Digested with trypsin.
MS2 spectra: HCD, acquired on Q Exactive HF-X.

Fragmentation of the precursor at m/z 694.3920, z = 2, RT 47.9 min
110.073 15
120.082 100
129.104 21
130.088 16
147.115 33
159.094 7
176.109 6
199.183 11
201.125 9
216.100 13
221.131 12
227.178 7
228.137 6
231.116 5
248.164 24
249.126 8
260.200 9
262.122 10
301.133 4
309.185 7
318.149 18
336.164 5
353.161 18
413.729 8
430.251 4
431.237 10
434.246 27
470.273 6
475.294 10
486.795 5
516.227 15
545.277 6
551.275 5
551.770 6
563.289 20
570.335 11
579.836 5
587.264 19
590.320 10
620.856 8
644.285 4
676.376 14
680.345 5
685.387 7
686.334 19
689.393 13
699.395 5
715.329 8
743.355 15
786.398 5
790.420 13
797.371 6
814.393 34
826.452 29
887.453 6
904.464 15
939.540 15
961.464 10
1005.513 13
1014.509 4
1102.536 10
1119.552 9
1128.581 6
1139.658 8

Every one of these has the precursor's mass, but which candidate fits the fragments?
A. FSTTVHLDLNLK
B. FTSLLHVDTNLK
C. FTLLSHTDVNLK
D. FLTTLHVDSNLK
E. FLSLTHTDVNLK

Answer: B

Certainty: 99%
Labelled peaks: 147.115 = y1; 260.200 = y2; 475.294 = y4; 590.320 = y5; 689.393 = y6; 826.452 = y7; 413.729 = y7^2+; 939.540 = y8; 470.273 = y8^2+; 1139.658 = y10; 570.335 = y10^2+; 620.856 = y11^2+; 249.126 = b2; 336.164 = b3; 699.395 = b6; 1128.581 = b10; 129.104 = y1-H2O; 130.088 = y1-NH3; 231.116 = b2-H2O; 318.149 = b3-H2O; 431.237 = b4-H2O; 221.131 = a2; 685.387 = precursor-H2O^2+; 199.183 = int. LL-CO; 201.125 = int. SL; 227.178 = int. LL; 228.137 = int. NL; 110.073 = H immonium; 120.082 = F immonium
Further peaks fit a co-eluting peptide: TNHYAVGAFNTNNLEWTK (3+), giving 216.100 = b2; 248.164 = y2; 353.161 = b3; 434.246 = y3; 516.227 = b4; 563.289 = y4; 587.264 = b5; 676.376 = y5; 686.334 = b6; 743.355 = b7; 790.420 = y6; 814.393 = b8; 904.464 = y7; 961.464 = b9; 1005.513 = y8; 1119.552 = y9